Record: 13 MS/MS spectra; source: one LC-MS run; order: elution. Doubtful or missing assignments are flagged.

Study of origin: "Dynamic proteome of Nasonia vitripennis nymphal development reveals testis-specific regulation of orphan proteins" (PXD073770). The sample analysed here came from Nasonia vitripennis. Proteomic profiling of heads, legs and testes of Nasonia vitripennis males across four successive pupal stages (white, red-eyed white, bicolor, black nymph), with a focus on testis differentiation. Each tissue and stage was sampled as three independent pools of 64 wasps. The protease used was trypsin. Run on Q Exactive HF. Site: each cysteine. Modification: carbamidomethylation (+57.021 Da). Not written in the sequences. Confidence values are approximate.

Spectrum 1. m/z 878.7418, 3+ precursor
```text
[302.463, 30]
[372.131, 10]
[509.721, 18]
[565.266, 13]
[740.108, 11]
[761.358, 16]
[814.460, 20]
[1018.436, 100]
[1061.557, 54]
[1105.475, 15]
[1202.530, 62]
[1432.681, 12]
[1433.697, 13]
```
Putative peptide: LKPTGPPPSADPCNPSPCGPNSVCK
Assignment confidence: 60%
Other contenders: none in contention
Explained peaks: int PCN = 372.131, y9++ = 509.721, y7 = 761.358, y9 = 1018.436, b11 = 1061.557, y10 = 1105.475, y11 = 1202.530, b14 = 1432.681

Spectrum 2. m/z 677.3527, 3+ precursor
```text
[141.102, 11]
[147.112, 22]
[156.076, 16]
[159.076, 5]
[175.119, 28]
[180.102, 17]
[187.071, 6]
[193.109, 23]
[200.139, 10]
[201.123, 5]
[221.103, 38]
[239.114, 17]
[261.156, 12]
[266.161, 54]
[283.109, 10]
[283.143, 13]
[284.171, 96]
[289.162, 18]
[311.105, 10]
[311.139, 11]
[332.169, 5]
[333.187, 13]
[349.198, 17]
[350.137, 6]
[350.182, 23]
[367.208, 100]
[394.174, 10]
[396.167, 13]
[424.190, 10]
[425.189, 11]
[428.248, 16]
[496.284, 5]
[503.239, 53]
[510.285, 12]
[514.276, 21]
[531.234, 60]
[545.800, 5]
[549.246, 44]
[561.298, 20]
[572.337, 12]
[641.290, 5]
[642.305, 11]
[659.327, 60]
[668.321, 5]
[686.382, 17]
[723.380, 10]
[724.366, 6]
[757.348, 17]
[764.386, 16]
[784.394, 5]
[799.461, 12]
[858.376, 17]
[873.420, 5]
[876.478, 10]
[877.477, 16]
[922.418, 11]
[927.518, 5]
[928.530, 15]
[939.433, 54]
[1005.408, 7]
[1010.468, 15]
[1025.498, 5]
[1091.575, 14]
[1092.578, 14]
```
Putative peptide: RKENPEAAEQIDQFINK
Assignment confidence: 90%
Other contenders: none in contention
Explained peaks: y1 = 147.112, y2 = 261.156, y6 = 764.386, y15++ = 873.420, y7 = 877.477, b9 = 1025.498

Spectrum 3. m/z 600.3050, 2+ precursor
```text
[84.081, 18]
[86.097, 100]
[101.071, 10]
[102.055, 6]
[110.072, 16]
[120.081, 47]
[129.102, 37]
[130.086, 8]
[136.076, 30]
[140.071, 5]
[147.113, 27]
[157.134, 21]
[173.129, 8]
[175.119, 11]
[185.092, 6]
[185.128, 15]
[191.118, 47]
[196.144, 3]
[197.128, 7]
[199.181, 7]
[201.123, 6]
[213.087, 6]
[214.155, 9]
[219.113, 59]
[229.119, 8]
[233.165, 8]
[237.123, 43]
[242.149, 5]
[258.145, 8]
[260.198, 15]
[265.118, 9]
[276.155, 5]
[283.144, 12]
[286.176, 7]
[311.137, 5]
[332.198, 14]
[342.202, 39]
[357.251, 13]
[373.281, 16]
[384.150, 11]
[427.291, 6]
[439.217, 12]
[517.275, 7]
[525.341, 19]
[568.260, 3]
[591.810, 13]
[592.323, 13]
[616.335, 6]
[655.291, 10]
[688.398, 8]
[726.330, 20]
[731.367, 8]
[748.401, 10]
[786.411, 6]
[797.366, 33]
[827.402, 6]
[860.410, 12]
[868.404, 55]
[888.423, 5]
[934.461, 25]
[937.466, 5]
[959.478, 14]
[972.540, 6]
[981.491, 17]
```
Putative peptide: AFIAAASEYEK
Assignment confidence: 90%
Other contenders: none in contention
Explained peaks: imm. K-NH3 = 84.081, imm. L/I = 86.097, imm. E = 102.055, imm. F = 120.081, y1-H2O = 129.102, y1-NH3 = 130.086, imm. Y = 136.076, y1 = 147.113, int IA-CO = 157.134, int IA = 185.128, a2 = 191.118, b2 = 219.113, y2-H2O = 258.145, y2 = 276.155, b3 = 332.198, y3 = 439.217, y4 = 568.260, y5 = 655.291, y6 = 726.330, y7 = 797.366, y8 = 868.404, y9 = 981.491
Probably co-isolated: QLVEDVVENR, charge 2, m/z 600.81; its peaks: y1 = 175.119, b2 = 242.149, y4 = 517.275, y6 = 731.367, y7 = 860.410, y8 = 959.478

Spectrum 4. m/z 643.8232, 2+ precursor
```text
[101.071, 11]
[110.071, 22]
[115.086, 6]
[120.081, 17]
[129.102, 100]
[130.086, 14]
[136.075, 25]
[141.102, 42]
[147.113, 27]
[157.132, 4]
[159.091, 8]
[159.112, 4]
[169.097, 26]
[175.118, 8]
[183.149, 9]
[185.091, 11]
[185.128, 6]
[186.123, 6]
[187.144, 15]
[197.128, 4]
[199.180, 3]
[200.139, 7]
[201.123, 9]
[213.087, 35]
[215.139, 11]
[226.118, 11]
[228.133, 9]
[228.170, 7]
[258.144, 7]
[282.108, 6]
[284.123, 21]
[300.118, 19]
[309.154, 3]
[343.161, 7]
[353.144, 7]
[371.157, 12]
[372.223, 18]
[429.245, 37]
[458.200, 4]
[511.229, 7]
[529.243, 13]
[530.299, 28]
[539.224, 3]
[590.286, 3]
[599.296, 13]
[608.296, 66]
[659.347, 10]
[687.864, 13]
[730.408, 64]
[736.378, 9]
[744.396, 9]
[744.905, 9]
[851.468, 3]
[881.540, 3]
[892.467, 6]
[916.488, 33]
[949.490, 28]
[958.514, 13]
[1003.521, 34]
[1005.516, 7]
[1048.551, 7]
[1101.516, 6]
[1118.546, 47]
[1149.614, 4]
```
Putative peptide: APDSWSLTGPQK
Assignment confidence: 99%
Other contenders: none in contention
Explained peaks: imm. Q = 101.071, y1-H2O = 129.102, y1-NH3 = 130.086, a2 = 141.102, y1 = 147.113, imm. W = 159.091, b2 = 169.097, int PD-CO = 185.091, int LT-CO = 187.144, int LT-H2O = 197.128, int SL = 201.123, int PD = 213.087, int LT = 215.139, int PQ = 226.118, y2-NH3 = 258.144, int PDS-H2O = 282.108, b3 = 284.123, int PDS = 300.118, a4 = 343.161, b4-H2O = 353.144, b4 = 371.157, y3 = 372.223, y4 = 429.245, b5-H2O = 539.224, y11-H2O++ = 599.296, y7 = 730.408, y8 = 916.488, y9 = 1003.521, y10-NH3 = 1101.516, y10 = 1118.546

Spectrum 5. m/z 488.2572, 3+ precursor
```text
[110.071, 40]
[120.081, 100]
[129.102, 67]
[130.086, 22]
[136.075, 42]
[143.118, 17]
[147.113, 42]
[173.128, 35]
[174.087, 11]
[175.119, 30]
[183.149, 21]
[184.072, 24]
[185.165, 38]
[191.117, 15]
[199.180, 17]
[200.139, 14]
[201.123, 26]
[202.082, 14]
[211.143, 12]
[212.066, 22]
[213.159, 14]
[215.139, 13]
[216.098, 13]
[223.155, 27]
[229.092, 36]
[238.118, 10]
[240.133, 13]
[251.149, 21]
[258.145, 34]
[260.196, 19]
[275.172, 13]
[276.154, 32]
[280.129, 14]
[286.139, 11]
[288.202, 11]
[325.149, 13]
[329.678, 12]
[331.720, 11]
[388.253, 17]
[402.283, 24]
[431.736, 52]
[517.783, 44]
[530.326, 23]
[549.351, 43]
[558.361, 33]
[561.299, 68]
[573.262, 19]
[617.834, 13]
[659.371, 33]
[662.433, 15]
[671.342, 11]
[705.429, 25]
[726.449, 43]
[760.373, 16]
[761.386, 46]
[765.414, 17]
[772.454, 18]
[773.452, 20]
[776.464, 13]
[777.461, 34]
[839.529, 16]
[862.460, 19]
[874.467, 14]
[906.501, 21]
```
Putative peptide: NNLSGAEDLFVRK
Assignment confidence: 90%
Other contenders: none in contention
Explained peaks: imm. F = 120.081, y1-H2O = 129.102, y1-NH3 = 130.086, y1 = 147.113, b2-NH3 = 212.066, int SGA = 216.098, b2 = 229.092, int LSG-H2O = 240.133, int LSG = 258.145, b3-NH3 = 325.149, y5++ = 331.720, y3 = 402.283, y9++ = 517.783, y4 = 549.351, y10++ = 561.299, y5 = 662.433, y6 = 777.461, y7 = 906.501
Probably co-isolated: NQKDSIAFAVLQK, charge 3, m/z 487.94; its peaks: y2 = 275.172, y3 = 388.253, y5 = 558.361, b5 = 573.262, y6 = 705.429, y7 = 776.464

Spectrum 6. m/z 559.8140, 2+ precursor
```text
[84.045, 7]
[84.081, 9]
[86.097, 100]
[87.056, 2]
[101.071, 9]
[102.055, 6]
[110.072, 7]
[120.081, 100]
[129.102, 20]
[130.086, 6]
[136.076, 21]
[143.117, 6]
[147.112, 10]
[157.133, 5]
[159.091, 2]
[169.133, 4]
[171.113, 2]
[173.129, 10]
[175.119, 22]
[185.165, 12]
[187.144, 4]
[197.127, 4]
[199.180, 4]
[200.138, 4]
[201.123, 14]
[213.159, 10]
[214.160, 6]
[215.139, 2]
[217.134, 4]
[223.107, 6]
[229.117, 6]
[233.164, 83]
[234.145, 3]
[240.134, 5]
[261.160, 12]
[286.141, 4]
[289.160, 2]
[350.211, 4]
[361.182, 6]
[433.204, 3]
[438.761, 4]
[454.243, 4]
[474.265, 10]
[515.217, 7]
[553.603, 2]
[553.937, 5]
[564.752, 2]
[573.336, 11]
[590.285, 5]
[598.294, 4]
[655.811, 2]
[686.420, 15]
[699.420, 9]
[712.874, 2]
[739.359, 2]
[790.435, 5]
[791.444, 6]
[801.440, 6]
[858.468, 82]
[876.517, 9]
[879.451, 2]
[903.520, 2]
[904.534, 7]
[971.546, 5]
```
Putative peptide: FIGDLVIGER
Assignment confidence: 99%
Other contenders: none in contention
Explained peaks: imm. E-H2O = 84.045, imm. L/I = 86.097, imm. E = 102.055, imm. F = 120.081, int IG-CO = 143.117, int IG = 171.113, y1 = 175.119, int LV-CO = 185.165, int DL-CO = 201.123, int LV = 213.159, int DL = 229.117, a2 = 233.164, b2 = 261.160, int IGD = 286.141, y3 = 361.182, b4 = 433.204, y4 = 474.265, y5 = 573.336, y6 = 686.420, y7 = 801.440, y8 = 858.468, y9 = 971.546

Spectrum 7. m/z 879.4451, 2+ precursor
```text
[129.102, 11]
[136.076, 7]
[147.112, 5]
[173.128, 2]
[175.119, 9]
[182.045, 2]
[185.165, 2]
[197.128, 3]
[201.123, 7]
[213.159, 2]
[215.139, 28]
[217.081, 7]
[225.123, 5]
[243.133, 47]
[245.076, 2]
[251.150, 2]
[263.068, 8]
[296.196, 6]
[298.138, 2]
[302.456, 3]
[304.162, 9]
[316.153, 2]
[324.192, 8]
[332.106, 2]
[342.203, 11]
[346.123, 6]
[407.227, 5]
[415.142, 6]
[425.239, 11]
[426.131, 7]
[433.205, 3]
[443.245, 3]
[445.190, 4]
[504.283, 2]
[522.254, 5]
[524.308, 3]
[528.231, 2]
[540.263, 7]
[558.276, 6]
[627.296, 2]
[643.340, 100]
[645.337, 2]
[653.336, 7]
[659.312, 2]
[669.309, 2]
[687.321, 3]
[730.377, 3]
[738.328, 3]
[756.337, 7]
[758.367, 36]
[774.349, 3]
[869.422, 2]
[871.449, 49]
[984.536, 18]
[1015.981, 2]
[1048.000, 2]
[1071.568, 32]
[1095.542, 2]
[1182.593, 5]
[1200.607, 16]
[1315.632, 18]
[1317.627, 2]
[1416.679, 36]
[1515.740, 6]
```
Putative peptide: ELVTDESIIDPIEER
Assignment confidence: 99%
Other contenders: none in contention
Explained peaks: int VT-CO = 173.128, y1 = 175.119, int LV-CO = 185.165, int VT = 201.123, int LV = 213.159, a2 = 215.139, int TD = 217.081, b2-H2O = 225.123, b2 = 243.133, int DE = 245.076, y2 = 304.162, b3-H2O = 324.192, int DES = 332.106, b3 = 342.203, int TDE = 346.123, b4-H2O = 425.239, y3 = 433.205, b4 = 443.245, int VTDE = 445.190, b5-H2O = 540.263, b5 = 558.276, y5 = 643.340, b6-H2O = 669.309, b6 = 687.321, b7-H2O = 756.337, y6 = 758.367, b7 = 774.349, b8-H2O = 869.422, y7 = 871.449, y8 = 984.536, y9 = 1071.568, y10-H2O = 1182.593, y10 = 1200.607, y11 = 1315.632, y12 = 1416.679, y13 = 1515.740

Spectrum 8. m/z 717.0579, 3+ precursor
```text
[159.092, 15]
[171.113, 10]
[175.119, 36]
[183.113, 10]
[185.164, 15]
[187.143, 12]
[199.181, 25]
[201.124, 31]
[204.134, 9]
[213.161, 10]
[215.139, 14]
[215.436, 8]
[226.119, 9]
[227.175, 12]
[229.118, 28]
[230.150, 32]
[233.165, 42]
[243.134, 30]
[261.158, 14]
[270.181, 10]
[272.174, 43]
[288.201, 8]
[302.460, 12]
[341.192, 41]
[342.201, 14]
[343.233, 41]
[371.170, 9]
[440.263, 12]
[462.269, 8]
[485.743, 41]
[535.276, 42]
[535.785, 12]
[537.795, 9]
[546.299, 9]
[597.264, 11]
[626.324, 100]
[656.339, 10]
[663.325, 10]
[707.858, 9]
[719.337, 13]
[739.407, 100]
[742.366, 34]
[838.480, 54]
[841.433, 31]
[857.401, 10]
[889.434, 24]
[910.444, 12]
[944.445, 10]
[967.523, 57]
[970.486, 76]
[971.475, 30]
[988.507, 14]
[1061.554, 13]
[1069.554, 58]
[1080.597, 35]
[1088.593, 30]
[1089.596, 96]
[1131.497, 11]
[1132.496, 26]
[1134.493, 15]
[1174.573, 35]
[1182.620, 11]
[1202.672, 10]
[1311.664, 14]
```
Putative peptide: GLNKEEAVEVLEVIGEVHGK
Assignment confidence: 99%
Other contenders: none in contention
Explained peaks: b2 = 171.113, int VL-CO = 185.164, int VE-CO = 201.124, y2 = 204.134, int VL = 213.161, int LE-CO = 215.139, int VE = 229.118, int LE = 243.134, int VIG = 270.181, y3 = 341.192, int EVL = 342.201, y4 = 440.263, b9++ = 485.743, b10++ = 535.276, y6 = 626.324, b12++ = 656.339, y7 = 739.407, b7 = 742.366, y8 = 838.480, b8 = 841.433, y9 = 967.523, b9 = 970.486, b10 = 1069.554, y10 = 1080.597, b11 = 1182.620, b12 = 1311.664

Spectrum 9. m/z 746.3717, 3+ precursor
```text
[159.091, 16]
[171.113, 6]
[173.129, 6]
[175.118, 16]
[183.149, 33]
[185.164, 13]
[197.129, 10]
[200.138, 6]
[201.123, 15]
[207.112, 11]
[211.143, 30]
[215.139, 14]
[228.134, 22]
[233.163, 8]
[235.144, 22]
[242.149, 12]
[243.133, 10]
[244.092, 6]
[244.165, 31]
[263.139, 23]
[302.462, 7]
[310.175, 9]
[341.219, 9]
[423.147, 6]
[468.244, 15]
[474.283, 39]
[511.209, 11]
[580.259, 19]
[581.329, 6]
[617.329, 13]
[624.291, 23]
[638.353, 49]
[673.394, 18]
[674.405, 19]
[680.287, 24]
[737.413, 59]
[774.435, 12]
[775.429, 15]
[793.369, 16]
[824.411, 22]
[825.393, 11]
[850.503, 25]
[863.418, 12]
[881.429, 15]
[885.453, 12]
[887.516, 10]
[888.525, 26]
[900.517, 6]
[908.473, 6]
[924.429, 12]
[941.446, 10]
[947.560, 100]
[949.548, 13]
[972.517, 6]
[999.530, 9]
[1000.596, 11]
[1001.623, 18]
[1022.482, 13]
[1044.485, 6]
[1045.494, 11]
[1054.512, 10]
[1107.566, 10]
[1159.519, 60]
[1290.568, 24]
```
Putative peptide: NCVHLLSGYDMPLVGIGTYK
Assignment confidence: 99%
Other contenders: none in contention
Explained peaks: int GI = 171.113, int LS-CO = 173.129, int PL-CO = 183.149, int LS = 201.123, int PL = 211.143, int GIG = 228.134, y2 = 310.175, y4 = 468.244, y9++ = 474.283, b4 = 511.209, b10++ = 580.259, y5 = 581.329, b5 = 624.291, y6 = 638.353, y7 = 737.413, b7 = 824.411, y8 = 850.503, b8-H2O = 863.418, b8 = 881.429, b16++ = 885.453, y9 = 947.560, b9 = 1044.485, b10 = 1159.519, b11 = 1290.568

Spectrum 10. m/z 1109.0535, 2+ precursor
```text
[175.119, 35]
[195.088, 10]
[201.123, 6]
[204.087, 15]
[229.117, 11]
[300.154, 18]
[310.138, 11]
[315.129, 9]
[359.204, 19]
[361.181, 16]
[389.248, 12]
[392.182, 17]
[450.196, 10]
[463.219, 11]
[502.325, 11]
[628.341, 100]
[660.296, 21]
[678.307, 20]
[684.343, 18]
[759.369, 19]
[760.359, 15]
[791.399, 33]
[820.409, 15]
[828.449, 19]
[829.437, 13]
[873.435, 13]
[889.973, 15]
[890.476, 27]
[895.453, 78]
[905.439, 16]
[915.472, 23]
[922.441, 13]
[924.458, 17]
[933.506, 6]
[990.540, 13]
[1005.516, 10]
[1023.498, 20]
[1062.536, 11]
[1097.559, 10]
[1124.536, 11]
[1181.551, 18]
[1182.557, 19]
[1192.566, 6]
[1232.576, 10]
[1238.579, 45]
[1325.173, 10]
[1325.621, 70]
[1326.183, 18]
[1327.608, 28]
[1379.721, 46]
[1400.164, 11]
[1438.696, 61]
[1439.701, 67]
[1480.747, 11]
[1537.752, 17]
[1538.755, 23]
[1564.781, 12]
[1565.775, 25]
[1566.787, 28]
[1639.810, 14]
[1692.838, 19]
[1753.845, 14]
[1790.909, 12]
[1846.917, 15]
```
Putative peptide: GEIAGPPDTPYEGGNFILEIK
Assignment confidence: 90%
Other contenders: none in contention
Explained peaks: b3 = 300.154, y4 = 502.325, y16++ = 895.453, y12 = 1379.721, y13 = 1480.747, y15 = 1692.838, y17 = 1846.917
Probably co-isolated: DLYANTVLSGGTTMYPGIADR, charge 2, m/z 1108.04; its peaks: y1 = 175.119, b2 = 229.117, y3 = 361.181, b3 = 392.182, b4 = 463.219, y6 = 628.341, b6 = 678.307, y7 = 791.399, y8 = 922.441, y10 = 1124.536, y11 = 1181.551, y12 = 1238.579, y14 = 1438.696

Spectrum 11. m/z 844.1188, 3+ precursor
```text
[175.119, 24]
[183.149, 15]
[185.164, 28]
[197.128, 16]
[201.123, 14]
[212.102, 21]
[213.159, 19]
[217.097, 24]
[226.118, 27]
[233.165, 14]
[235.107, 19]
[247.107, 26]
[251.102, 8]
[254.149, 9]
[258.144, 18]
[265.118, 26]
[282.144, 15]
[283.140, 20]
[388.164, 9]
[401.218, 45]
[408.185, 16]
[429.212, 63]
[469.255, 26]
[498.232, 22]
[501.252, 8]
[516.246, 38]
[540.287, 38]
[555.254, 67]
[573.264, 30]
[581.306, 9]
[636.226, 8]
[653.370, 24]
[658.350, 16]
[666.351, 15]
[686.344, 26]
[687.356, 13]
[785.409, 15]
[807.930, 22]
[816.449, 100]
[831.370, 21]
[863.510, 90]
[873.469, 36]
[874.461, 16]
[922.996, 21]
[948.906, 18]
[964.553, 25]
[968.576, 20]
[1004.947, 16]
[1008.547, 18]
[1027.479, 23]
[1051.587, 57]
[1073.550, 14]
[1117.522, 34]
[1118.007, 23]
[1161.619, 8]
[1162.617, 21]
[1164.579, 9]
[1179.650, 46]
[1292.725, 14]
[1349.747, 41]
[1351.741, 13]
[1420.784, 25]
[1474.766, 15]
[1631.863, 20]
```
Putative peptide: [Gln->pyro-Glu]-QGLFSGIVNPNAGIQSTPIIAGHQK
Assignment confidence: 99%
Other contenders: none in contention
Explained peaks: int IV-CO = 185.164, int NP = 212.102, int IV = 213.159, int FS-H2O = 217.097, int FS = 235.107, a3 = 254.149, y2-NH3 = 258.144, b3-NH3 = 265.118, b3 = 282.144, int PNA = 283.140, a4 = 401.218, b4 = 429.212, y4 = 469.255, b5-H2O = 498.232, b5 = 516.246, y5 = 540.287, b6-H2O = 555.254, b6 = 573.264, int PNAGIQ = 581.306, y6 = 653.370, a7 = 658.350, b7 = 686.344, b8 = 785.409, y16-NH3++ = 807.930, y16++ = 816.449, y8 = 863.510, y17++ = 873.469, y18++ = 922.996, y9 = 964.553, y10 = 1051.587, y11-H2O = 1161.619, y11-NH3 = 1162.617, b12-NH3 = 1164.579, y11 = 1179.650, y12 = 1292.725, y13 = 1349.747, y14 = 1420.784, y16 = 1631.863

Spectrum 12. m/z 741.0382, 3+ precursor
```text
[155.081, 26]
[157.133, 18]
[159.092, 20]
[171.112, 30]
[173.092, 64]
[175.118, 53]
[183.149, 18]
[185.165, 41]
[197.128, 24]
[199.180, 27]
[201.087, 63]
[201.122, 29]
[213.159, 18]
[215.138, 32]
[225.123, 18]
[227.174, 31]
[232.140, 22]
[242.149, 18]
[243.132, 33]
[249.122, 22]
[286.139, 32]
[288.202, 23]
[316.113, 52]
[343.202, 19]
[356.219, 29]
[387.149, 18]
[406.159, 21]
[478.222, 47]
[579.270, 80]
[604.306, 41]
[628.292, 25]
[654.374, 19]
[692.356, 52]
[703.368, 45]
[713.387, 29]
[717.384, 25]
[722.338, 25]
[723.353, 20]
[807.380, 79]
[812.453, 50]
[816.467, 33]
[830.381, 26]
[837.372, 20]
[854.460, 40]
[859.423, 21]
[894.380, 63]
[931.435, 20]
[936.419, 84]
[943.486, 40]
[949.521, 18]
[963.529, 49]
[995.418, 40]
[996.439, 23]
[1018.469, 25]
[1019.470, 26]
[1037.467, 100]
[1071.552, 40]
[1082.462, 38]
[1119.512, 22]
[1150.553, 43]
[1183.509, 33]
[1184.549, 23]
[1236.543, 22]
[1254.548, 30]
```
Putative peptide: AEDAAGLLLLATSTGDAEM[Oxidation]VEK
Assignment confidence: 99%
Other contenders: none in contention
Explained peaks: a2 = 173.092, b2 = 201.087, int AGL = 242.149, b3 = 316.113, b4 = 387.149, b7 = 628.292, y6 = 722.338, y8-CH4SO = 830.381, y7 = 837.372, b9 = 854.460, y8 = 894.380, y9-CH4SO = 931.435, b10-H2O = 949.521, y10-CH4SO = 1018.469, y10-CH4SO isotope = 1019.470, y10 = 1082.462, y11-CH4SO = 1119.512, y11 = 1183.509, y12-H2O = 1236.543, y12 = 1254.548
Probably co-isolated: VKGLEADVMQLTEDLTSSER, charge 3, m/z 741.04; its peaks: y1 = 175.118, y4 = 478.222, y5 = 579.270, y6 = 692.356, y7 = 807.380, b8 = 812.453, y8 = 936.419, b9 = 943.486, y9 = 1037.467, b10 = 1071.552, y10 = 1150.553

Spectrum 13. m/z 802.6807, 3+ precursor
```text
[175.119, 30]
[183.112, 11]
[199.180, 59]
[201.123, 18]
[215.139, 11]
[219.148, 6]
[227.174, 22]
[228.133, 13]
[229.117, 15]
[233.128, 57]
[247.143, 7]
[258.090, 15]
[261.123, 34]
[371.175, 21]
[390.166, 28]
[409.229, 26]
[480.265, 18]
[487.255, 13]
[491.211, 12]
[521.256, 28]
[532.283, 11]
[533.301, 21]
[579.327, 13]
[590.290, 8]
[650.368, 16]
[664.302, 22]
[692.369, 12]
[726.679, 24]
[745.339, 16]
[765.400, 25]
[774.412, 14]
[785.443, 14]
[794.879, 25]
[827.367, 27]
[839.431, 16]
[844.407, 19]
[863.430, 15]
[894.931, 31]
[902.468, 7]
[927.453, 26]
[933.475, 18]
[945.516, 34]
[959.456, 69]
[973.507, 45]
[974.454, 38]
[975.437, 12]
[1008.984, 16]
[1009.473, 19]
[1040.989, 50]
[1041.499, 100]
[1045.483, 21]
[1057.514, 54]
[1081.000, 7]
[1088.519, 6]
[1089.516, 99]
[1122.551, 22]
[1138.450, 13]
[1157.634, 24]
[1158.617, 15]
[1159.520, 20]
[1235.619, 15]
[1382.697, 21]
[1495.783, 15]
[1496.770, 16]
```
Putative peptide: MMYFM[Oxidation]EDIGLNAFYYYYR
Assignment confidence: 50%
Other contenders: MM[Oxidation]YFMEDIGLNAFYYYYR (confidence 30%); M[Oxidation]MYFMEDIGLNAFYYYYR (confidence 10%)
Explained peaks, assuming the first: y1 = 175.119, y4 = 664.302, y5 = 827.367, y6 = 974.454, y7 = 1045.483, y8 = 1159.520